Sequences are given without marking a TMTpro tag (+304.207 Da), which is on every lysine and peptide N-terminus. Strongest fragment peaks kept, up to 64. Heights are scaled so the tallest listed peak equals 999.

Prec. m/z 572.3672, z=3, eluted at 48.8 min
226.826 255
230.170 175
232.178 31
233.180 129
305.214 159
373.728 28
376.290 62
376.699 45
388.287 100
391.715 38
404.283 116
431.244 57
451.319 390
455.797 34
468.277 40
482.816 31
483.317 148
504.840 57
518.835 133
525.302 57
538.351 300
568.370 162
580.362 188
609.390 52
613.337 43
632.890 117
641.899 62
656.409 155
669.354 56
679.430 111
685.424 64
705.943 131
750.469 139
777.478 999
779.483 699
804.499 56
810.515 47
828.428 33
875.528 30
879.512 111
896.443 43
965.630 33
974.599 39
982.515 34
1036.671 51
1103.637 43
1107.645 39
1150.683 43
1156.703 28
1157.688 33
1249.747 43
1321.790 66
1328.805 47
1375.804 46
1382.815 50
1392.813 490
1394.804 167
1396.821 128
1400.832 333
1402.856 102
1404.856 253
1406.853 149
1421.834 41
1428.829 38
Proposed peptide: VKEAVEK
Conf.: very strong, 99%
Mods: only the fixed ones
Monoisotopic mass: 1714.0811 Da
Error: -0.7 ppm
Share of listed intensity explained: 26%
Cleavages seen: 6 of 6
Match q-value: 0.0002
Source protein: Outer membrane protein assembly factor BamA (Bd1493, Q6MMX9)
Measured neutral mass: 1714.080 Da
Annotation: 305.214 = cleaved tag, 376.290 = a1, 404.283 = b1, 451.319 = y1, 483.317 = b3²⁺, 518.835 = b4²⁺, 568.370 = b5²⁺, 580.362 = y2, 632.890 = b6²⁺, 656.409 = y6²⁺, 679.430 = y3, 750.469 = y4, 879.512 = y5, 965.630 = b3, 1036.671 = b4

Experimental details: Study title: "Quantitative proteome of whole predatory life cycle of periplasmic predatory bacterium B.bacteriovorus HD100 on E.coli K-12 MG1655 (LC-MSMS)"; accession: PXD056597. Species sampled: Bdellovibrio bacteriovorus HD100. Experimental condition: strain: HD100 and K-12 MG1655; material: cell pellet; genotype: wild type; medium: Ca/HEPES buffer. Digestion was done with trypsin. These spectra were measured on Orbitrap Fusion Lumos.